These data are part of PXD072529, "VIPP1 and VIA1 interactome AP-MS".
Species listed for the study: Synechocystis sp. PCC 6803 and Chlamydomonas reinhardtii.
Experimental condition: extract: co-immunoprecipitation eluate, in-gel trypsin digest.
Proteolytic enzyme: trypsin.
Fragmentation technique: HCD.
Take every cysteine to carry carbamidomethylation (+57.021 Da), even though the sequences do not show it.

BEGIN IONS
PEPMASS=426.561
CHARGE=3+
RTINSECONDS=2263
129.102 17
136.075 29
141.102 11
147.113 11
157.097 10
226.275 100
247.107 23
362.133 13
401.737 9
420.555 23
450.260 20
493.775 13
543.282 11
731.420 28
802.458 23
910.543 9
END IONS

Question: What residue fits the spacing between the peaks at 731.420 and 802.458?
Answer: Between the peaks lies a gap of 71.038, matching alanine (A), for which the residue mass is 71.037.

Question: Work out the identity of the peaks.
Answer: y1 +K at 147.11, y6 at 731.42, y7 +A at 802.46, y7++ at 401.74, y8++ +P at 450.26, y9++ +S at 493.78, y1-H2O at 129.10, b3-NH3 at 362.13, p-H2O+++ at 420.56, immonium Y at 136.08

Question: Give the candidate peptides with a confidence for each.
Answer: QYSPASMRPIK
Posterior probability: 99%

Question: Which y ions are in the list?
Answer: y1, y6, y7, y8 and y9.